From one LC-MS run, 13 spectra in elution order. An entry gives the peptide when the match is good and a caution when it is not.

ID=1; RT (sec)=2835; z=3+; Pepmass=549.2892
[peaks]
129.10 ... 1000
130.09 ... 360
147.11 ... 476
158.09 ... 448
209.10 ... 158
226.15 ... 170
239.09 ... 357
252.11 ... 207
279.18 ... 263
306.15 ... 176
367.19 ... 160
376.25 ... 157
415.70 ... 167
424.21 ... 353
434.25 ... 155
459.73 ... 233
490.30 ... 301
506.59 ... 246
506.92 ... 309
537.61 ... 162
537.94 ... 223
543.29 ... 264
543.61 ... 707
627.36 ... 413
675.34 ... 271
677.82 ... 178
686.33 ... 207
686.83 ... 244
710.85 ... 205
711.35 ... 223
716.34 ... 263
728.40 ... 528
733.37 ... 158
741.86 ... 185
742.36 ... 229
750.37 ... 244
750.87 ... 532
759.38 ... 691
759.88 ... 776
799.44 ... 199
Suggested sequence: KPAHNANNATHNTKK - near certain
Theoretical neutral mass: 1644.8444 Da | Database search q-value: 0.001 | Protein: Putative peptidyl-prolyl cis-trans isomerase HP_0175 (HP_0175, P56112) | Location: 22-36 | Precursor neutral mass: 1644.846 Da | Order not shown by the fragments: N5-N7
Assigned peaks: 129.10 [y(1)-H2O], 130.09 [y(1)-NH3], 147.11 [y(1)], 209.10 [int AH], 226.15 [b(2)], 252.11 [int HN], 279.18 [b(3)-H2O], 306.15 [int PAH], 367.19 [b(7)++], 376.25 [y(3)], 415.70 [b(8)-NH3++], 424.21 [b(8)++], 434.25 [b(4)], 459.73 [b(9)++], 490.30 [y(4)], 506.59 [y(14)+++], 506.92 [y(14)+++ isotope], 543.29 [precursor-H2O+++], 543.61 [precursor-NH3+++], 627.36 [y(5)], 675.34 [y(12)++], 677.82 [b(13)-NH3++], 686.33 [b(13)++], 686.83 [b(13)++ isotope], 710.85 [y(13)++], 711.35 [y(13)++ isotope], 728.40 [y(6)], 733.37 [b(7)], 741.86 [b(14)-NH3++], 742.36 [b(14)-NH3++ isotope], 750.37 [b(14)++], 750.87 [y(14)-NH3++], 759.38 [y(14)++], 759.88 [y(14)++ isotope], 799.44 [y(7)]

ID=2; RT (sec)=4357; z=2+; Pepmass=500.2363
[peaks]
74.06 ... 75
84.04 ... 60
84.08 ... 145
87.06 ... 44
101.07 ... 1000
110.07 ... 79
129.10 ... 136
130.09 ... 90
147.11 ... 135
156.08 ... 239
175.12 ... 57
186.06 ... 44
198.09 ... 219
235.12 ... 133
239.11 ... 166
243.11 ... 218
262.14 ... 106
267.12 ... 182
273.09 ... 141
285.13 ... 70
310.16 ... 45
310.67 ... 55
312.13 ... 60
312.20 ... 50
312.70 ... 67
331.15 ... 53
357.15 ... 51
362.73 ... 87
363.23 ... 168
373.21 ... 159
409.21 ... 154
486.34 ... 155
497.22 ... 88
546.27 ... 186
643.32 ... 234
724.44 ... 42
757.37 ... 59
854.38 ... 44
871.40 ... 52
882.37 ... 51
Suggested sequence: (cam)-ANNPHFDK - very likely
Theoretical neutral mass: 998.4570 Da | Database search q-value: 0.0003 | Precursor neutral mass: 998.458 Da | Order not shown by the fragments: none
Assigned peaks: 84.08 [imm. K-NH3], 87.06 [imm. N], 101.07 [a(1)], 110.07 [imm. H], 129.10 [y(1)-H2O], 130.09 [y(1)-NH3], 147.11 [y(1)], 235.12 [int PH], 243.11 [b(2)], 262.14 [y(2)], 285.13 [int HF], 357.15 [b(3)], 409.21 [y(3)], 546.27 [y(4)], 643.32 [y(5)], 757.37 [y(6)], 854.38 [y(7)-NH3], 871.40 [y(7)]

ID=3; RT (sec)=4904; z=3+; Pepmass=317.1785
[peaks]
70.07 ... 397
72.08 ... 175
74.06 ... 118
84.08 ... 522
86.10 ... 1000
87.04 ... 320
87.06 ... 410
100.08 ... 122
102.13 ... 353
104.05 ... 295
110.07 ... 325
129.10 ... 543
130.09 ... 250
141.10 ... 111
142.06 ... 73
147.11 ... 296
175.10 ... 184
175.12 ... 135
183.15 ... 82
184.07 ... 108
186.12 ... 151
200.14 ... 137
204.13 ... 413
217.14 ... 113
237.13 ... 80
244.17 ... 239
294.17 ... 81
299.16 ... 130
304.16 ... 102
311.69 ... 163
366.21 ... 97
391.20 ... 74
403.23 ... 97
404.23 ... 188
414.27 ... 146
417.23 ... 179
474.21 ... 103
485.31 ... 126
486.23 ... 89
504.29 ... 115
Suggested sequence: (cam)-GNVHAPIGK - likely
Precursor neutral mass: 948.514 Da
Assigned peaks: 70.07 [imm. P], 72.08 [imm. V], 74.06 [y(1)++], 84.08 [imm. K-NH3], 86.10 [imm. L/I], 87.06 [a(1)], 110.07 [imm. H], 129.10 [y(1)-H2O], 130.09 [y(1)-NH3], 147.11 [y(1)], 186.12 [y(2)-H2O], 204.13 [y(2)], 237.13 [int VH], 311.69 [y(6)++], 414.27 [y(4)], 485.31 [y(5)]

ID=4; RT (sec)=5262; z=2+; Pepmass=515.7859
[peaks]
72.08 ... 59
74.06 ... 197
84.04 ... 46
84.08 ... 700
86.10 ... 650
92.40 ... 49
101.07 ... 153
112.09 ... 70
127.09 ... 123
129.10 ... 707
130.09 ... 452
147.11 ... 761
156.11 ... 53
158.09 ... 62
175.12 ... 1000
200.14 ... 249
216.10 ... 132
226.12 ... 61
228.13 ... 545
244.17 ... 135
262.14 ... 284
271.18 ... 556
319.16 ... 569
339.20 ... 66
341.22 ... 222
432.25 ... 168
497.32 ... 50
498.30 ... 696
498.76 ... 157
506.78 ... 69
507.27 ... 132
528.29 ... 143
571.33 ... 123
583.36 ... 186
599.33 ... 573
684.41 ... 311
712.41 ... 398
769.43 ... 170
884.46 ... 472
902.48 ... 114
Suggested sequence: (cam)-RLNSALGDK - likely
Precursor neutral mass: 1029.557 Da
Assigned peaks: 84.08 [imm. K-NH3], 86.10 [imm. L/I], 112.09 [imm. R-NH3], 129.10 [y(1)-H2O], 130.09 [y(1)-NH3], 147.11 [y(1)], 200.14 [int LN-CO], 228.13 [int LN], 262.14 [y(2)], 319.16 [y(3)], 432.25 [y(4)], 506.78 [precursor-H2O++], 507.27 [precursor-NH3++], 528.29 [b(4)], 571.33 [a(5)], 599.33 [b(5)], 684.41 [a(6)], 712.41 [b(6)], 769.43 [b(7)], 884.46 [b(8)]

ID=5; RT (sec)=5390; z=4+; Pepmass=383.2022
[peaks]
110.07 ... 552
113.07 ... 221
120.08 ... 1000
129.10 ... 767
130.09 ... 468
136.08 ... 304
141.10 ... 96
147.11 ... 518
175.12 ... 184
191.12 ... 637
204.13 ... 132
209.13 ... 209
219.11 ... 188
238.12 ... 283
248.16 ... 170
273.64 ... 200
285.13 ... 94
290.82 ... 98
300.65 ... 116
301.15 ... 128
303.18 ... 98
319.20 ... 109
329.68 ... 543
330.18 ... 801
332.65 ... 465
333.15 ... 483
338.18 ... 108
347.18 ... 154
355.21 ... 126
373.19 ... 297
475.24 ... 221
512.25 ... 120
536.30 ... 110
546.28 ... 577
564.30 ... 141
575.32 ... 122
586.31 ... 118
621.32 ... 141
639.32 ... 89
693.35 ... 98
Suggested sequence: AFHKQLH(cam)EYATK - long shot; or AFH(cam)KQLHEYATK - long shot; or (cam)-AFHKQLHEYATK - long shot; or AFHKQLHE(cam)YATK - long shot
The peaks do not settle the modification site.
Precursor neutral mass: 1528.780 Da
Assigned peaks (top candidate): 110.07 [imm. H], 120.08 [imm. F], 129.10 [y(1)-H2O], 130.09 [y(1)-NH3], 136.08 [imm. Y], 147.11 [y(1)], 191.12 [a(2)], 219.11 [b(2)], 248.16 [y(2)], 319.20 [y(3)]

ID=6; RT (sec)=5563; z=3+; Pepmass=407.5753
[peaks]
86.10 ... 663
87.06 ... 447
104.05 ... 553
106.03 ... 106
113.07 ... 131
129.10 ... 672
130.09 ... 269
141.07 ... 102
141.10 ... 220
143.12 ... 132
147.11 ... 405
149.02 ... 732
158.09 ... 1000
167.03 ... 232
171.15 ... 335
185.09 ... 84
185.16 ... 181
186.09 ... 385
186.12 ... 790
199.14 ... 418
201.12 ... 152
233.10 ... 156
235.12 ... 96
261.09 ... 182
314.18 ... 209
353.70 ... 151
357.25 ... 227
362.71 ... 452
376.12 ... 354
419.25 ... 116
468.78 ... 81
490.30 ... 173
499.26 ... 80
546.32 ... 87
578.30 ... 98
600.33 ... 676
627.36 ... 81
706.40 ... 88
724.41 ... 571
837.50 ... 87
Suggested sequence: (cam)-GAVVLPHGTGKK - likely
Precursor neutral mass: 1219.704 Da
Assigned peaks: 86.10 [imm. L/I], 87.06 [a(1)], 129.10 [y(1)-H2O], 130.09 [y(1)-NH3], 147.11 [y(1)], 158.09 [a(2)], 171.15 [int VV-CO], 186.09 [b(2)], 186.12 [int GK], 199.14 [int VV], 235.12 [int PH], 314.18 [y(6)++], 353.70 [y(7)-H2O++], 362.71 [y(7)++], 419.25 [y(8)++], 468.78 [y(9)++], 490.30 [y(5)], 578.30 [int PHGTGK], 627.36 [y(6)], 706.40 [y(7)-H2O], 724.41 [y(7)], 837.50 [y(8)]

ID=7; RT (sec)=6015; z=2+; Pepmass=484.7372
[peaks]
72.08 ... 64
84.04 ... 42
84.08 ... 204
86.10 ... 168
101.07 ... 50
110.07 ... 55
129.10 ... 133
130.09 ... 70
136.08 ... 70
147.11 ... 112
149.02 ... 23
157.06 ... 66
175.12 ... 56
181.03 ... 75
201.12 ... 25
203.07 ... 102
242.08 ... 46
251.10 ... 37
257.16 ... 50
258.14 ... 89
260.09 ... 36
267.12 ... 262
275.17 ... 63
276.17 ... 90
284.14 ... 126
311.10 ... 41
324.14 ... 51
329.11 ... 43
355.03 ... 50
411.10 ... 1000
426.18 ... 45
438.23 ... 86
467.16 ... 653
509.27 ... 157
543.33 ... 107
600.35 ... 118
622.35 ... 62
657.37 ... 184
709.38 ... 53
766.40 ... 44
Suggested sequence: SN(deam)GSIAYQK - near certain
Theoretical neutral mass: 967.4611 Da | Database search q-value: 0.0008 | Precursor neutral mass: 967.460 Da | Order not shown by the fragments: S1-N2
Assigned peaks: 84.04 [imm. Q-NH3], 84.08 [imm. K-NH3], 86.10 [imm. L/I], 101.07 [imm. Q], 129.10 [y(1)-H2O], 130.09 [y(1)-NH3], 136.08 [imm. Y], 147.11 [y(1)], 203.07 [b(2)], 242.08 [b(3)-H2O], 257.16 [y(2)-H2O], 258.14 [y(2)-NH3], 260.09 [b(3)], 275.17 [y(2)], 329.11 [b(4)-H2O], 438.23 [y(3)], 509.27 [y(4)], 622.35 [y(5)], 709.38 [y(6)], 766.40 [y(7)]

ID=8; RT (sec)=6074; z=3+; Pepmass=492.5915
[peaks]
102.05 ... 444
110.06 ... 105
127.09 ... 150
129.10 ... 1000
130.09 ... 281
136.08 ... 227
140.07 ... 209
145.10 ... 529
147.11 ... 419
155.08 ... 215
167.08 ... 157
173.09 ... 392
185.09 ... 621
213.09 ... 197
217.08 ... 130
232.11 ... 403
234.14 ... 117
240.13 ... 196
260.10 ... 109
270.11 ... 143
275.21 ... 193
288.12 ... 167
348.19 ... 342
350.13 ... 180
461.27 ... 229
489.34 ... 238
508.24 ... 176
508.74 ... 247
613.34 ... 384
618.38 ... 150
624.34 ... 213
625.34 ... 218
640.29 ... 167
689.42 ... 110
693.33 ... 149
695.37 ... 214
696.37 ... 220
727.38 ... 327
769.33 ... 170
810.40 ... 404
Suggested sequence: EGVN(deam)KEEAETIKK - very likely
Theoretical neutral mass: 1474.7515 Da | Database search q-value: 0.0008 | Protein: Large ribosomal subunit protein bL12 (rplL, P55834) | Location: 101-113 | Precursor neutral mass: 1474.753 Da | Order not shown by the fragments: E1-E7, T10-I11
Assigned peaks: 102.05 [a(1)], 129.10 [y(1)-H2O], 130.09 [y(1)-NH3], 147.11 [y(1)], 275.21 [y(2)], 489.34 [y(4)], 618.38 [y(5)], 640.29 [b(6)-H2O], 689.42 [y(6)], 769.33 [b(7)-H2O]

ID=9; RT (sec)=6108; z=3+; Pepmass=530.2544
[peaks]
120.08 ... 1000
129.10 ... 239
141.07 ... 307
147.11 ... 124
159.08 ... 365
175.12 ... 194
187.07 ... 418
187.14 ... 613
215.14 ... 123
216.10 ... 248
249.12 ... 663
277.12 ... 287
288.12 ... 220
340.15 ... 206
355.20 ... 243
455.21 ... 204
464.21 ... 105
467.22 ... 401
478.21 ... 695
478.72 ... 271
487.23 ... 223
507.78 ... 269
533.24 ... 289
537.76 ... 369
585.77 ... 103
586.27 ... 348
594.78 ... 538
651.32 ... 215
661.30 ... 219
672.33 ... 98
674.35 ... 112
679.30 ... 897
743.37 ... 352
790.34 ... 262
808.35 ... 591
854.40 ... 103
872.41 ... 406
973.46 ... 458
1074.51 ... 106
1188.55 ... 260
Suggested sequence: ADTINTTEATH(cam)ETK - toss-up; or ADTINTTEATHE(cam)TK - long shot
The peaks do not settle the modification site.
Precursor neutral mass: 1587.741 Da
Assigned peaks (top candidate): 129.10 [y(1)-H2O], 147.11 [y(1)], 159.08 [a(2)], 187.07 [b(2)], 288.12 [b(3)], 478.72 [y(8)-NH3++], 487.23 [y(8)++], 537.76 [y(9)++], 585.77 [y(10)-H2O++], 586.27 [y(10)-NH3++], 594.78 [y(10)++], 651.32 [y(11)++], 672.33 [y(5)], 743.37 [y(6)], 854.40 [y(7)-H2O], 872.41 [y(7)], 973.46 [y(8)], 1074.51 [y(9)], 1188.55 [y(10)]

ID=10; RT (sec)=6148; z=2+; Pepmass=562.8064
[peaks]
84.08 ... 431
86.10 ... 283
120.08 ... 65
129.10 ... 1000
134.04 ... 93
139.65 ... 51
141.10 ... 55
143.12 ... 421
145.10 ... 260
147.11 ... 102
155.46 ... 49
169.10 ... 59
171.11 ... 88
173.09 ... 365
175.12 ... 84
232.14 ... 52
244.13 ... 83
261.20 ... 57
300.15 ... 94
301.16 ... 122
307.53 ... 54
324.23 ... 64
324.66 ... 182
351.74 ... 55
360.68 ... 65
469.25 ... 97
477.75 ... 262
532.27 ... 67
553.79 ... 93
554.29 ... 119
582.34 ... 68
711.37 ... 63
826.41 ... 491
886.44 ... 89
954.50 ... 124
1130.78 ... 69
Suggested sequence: GLKDELH(cam)QK - likely
Precursor neutral mass: 1123.598 Da
Assigned peaks: 84.08 [imm. K-NH3], 86.10 [imm. L/I], 129.10 [y(1)-H2O], 143.12 [a(2)], 147.11 [y(1)], 171.11 [b(2)], 469.25 [y(3)], 477.75 [y(7)++], 554.29 [precursor-NH3++], 582.34 [y(4)], 711.37 [y(5)], 826.41 [y(6)], 954.50 [y(7)]

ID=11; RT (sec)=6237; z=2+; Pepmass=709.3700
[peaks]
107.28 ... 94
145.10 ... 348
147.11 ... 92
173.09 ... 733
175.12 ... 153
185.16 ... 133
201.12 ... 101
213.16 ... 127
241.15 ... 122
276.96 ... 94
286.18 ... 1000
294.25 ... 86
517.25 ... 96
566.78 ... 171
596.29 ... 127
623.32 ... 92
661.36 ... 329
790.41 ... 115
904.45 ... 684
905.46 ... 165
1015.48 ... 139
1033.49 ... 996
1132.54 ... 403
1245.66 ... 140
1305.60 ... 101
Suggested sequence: TALVENEAK(cam)TER - toss-up; or TALVENEAKTE(cam)R - long shot
The peaks do not settle the modification site.
Precursor neutral mass: 1416.725 Da
Assigned peaks (top candidate): 145.10 [a(2)], 173.09 [b(2)], 175.12 [y(1)], 185.16 [int LV-CO], 213.16 [int LV], 286.18 [b(3)], 517.25 [y(8)++], 566.78 [y(9)++], 623.32 [y(10)++], 661.36 [y(5)], 790.41 [y(6)], 904.45 [y(7)], 1015.48 [y(8)-H2O], 1033.49 [y(8)], 1132.54 [y(9)], 1245.66 [y(10)]

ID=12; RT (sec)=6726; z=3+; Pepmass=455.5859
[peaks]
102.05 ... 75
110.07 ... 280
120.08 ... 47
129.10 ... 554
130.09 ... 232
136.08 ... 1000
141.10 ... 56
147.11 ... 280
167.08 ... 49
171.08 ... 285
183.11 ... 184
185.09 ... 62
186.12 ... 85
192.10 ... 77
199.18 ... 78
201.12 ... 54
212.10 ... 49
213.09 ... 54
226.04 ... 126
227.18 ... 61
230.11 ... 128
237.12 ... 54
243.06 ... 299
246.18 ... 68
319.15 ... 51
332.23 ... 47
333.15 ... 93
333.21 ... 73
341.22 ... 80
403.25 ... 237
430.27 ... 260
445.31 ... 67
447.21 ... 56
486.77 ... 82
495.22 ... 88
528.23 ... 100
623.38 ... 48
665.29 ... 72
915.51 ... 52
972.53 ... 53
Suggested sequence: YTKPSDEVLK(cam)K - toss-up
Precursor neutral mass: 1363.736 Da
Assigned peaks: 102.05 [imm. E], 129.10 [y(1)-H2O], 130.09 [y(1)-NH3], 136.08 [imm. Y], 147.11 [y(1)], 237.12 [a(2)], 332.23 [y(2)], 445.31 [y(3)], 486.77 [y(8)++], 528.23 [int PSDEV], 972.53 [y(8)]

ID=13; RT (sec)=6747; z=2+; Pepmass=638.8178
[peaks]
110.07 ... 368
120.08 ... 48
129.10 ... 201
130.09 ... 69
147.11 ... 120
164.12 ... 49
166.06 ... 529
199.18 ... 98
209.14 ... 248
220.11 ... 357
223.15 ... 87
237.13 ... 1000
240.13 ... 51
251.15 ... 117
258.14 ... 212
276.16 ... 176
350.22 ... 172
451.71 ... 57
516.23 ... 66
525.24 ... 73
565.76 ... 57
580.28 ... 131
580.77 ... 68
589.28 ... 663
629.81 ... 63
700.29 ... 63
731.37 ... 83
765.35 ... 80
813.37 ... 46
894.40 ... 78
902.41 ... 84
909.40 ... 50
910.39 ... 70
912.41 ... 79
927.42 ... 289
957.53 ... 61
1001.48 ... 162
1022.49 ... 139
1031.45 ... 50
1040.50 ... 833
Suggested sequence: VHLNLH(cam)DDEK - toss-up; or VHLNLHD(cam)DEK - long shot; or VHLNLHDD(cam)EK - long shot
The peaks do not settle the modification site.
Precursor neutral mass: 1275.621 Da
Assigned peaks (top candidate): 110.07 [imm. H], 129.10 [y(1)-H2O], 130.09 [y(1)-NH3], 147.11 [y(1)], 209.14 [a(2)], 223.15 [int HL-CO], 237.13 [b(2)], 251.15 [int HL], 258.14 [y(2)-H2O], 276.16 [y(2)], 350.22 [b(3)], 565.76 [b(9)++], 580.28 [y(9)-H2O++], 580.77 [y(9)-NH3++], 589.28 [y(9)++], 629.81 [precursor-H2O++], 700.29 [y(5)], 813.37 [y(6)], 909.40 [y(7)-H2O], 910.39 [y(7)-NH3], 927.42 [y(7)], 1001.48 [b(8)], 1022.49 [y(8)-H2O], 1040.50 [y(8)]

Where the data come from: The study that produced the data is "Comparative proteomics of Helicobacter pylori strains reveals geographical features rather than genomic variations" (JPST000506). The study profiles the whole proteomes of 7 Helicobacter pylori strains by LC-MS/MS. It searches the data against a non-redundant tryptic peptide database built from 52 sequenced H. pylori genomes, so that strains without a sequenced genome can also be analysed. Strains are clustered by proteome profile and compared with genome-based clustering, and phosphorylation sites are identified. Recorded for this sample: organism: Helicobacter pylori. The protease here was trypsin.